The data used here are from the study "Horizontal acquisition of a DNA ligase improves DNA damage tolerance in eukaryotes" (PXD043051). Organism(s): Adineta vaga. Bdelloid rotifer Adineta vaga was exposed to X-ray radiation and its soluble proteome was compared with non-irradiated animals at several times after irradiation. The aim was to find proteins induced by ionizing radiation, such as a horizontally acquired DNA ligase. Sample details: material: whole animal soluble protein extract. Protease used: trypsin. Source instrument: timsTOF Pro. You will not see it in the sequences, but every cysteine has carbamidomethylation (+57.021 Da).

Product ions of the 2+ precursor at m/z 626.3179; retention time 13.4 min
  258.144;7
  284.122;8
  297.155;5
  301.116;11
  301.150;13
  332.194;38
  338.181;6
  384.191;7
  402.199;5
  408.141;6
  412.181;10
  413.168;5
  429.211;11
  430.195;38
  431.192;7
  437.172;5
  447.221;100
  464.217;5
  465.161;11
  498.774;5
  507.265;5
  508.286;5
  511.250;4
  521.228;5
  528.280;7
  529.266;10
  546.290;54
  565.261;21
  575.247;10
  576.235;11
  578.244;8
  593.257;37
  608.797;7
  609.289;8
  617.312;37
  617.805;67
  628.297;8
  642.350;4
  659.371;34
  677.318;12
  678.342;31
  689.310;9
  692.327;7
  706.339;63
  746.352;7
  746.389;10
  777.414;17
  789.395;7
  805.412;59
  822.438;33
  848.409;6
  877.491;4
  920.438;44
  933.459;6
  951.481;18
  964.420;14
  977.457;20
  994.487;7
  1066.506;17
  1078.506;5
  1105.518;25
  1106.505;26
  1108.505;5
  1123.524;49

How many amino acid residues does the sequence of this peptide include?
Residues: 11.

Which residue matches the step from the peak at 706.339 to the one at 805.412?
It works out to 99.073, which fits valine (V) (residue mass 99.068).

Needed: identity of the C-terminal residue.
K, lysine.

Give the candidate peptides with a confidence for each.
KGDEYIVN(deam)GQK - near certain

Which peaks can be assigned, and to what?
y2-NH3 (258.144); b3-NH3 (284.122); int. N(deam)GQ (301.116); b3 (301.150); y3 (332.194); a4 (402.199); int. DEY (408.141); b4-H2O (412.181); b4-NH3 (413.168); y4-H2O (429.211); b4 (430.195); y4 (447.221); int. GDEY (465.161); int. DEYI (521.228); y5-NH3 (529.266); y5 (546.290); a5 (565.261); b5-H2O (575.247); b5-NH3 (576.235); b5 (593.257); p-H2O++ (617.312); p-NH3++ (617.805); y6-NH3 (642.350); y6 (659.371); a6 (678.342); b6-NH3 (689.310); b6 (706.339); a7 (777.414); b7 (805.412); y7 (822.438); b8 (920.438); y8 (951.481); b9 (977.457); y9 (1066.506); b10 (1105.518); y10-NH3 (1106.505); y10 (1123.524)

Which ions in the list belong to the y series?
y3, y4, y5, y6, y7, y8, y9 and y10.

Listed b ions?
b3, b4, b5, b6, b7, b8, b9 and b10.

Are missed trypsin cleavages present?
1 in total, after K1.

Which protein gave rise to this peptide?
Medium-chain specific acyl-CoA dehydrogenase, mitochondrial (EDS130_LOCUS8398, A0A813XX18, Adineta ricciae), residues 182 to 192; the same sequence is also encoded elsewhere (other genes: 8).